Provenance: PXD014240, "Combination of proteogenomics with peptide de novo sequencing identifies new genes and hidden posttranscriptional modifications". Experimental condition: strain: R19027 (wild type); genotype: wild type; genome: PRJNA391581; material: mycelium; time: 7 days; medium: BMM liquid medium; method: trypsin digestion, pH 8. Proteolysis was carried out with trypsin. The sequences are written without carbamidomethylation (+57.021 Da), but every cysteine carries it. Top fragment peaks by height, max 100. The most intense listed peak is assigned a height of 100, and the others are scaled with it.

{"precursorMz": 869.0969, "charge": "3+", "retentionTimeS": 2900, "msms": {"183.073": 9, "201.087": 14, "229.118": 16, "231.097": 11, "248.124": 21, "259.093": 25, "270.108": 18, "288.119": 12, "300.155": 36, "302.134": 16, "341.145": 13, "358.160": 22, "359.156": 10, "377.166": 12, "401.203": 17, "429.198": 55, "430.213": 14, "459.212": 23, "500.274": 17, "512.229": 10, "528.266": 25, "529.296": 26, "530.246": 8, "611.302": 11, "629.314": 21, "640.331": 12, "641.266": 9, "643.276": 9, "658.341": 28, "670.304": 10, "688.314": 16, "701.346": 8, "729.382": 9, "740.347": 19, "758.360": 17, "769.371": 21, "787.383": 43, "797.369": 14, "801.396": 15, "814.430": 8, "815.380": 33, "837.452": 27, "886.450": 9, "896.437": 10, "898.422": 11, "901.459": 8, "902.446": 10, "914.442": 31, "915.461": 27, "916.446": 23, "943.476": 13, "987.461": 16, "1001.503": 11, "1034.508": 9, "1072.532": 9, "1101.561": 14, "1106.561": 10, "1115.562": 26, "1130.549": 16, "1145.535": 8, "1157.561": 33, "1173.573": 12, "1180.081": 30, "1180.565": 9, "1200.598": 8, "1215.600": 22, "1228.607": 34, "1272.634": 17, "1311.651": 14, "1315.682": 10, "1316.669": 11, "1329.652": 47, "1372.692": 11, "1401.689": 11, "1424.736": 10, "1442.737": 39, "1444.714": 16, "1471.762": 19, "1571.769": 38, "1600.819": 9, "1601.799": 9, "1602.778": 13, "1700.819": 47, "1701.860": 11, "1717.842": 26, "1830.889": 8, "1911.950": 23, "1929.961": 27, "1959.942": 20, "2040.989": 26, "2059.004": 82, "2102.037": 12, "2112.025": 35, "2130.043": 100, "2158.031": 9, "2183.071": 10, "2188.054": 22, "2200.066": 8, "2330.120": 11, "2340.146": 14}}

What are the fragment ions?
int(EA) 201.087
int(VE) 229.118
int(TE) 231.097
y(3) 248.124
int(EE) 259.093
int(TEG-H2O) 270.108
int(TEG) 288.119
b(3) 300.155
int(TEA) 302.134
int(VEE) 358.160
y(4)-H2O 359.156
y(4) 377.166
a(4) 401.203
b(4) 429.198
a(5) 500.274
b(5) 528.266
b(6)-H2O 611.302
b(6) 629.314
b(7)-H2O 740.347
b(7) 758.360
a(8) 787.383
b(8)-H2O 797.369
b(8) 815.380
a(9) 886.450
b(9)-H2O 896.437
b(9) 914.442
y(18)-H2O 2+ 915.461
y(10) 1034.508
y(11)-H2O 1145.535
b(11) 1157.561
b(12) 1228.607
b(13)-H2O 1311.651
b(13) 1329.652
b(14)-H2O 1424.736
b(14) 1442.737
b(15) 1571.769
b(16) 1700.819
y(18)-NH3 1830.889
b(18)-H2O 1911.950
b(18) 1929.961
y(19)-NH3 1959.942
b(19)-H2O 2040.989
b(19) 2059.004
a(20) 2102.037
b(20)-H2O 2112.025
b(20) 2130.043
b(22)-H2O 2340.146

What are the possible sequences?
- AVEEVTEGVKDATLEEKTEAVEASA, 0.98

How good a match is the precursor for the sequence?
Theoretical m/z 869.0957; mass error +1.3 ppm.

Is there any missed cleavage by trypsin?
2, after K10 and K17.

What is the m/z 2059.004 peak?
m/z 2059.004 = b(19); the first 19 residues (AVEEVTEGVKDATLEEKTE), charge 1+.

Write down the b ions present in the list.
b3, b4, b5, b6, b7, b8, b9, b11, b12, b13, b14, b15, b16, b18, b19 and b20.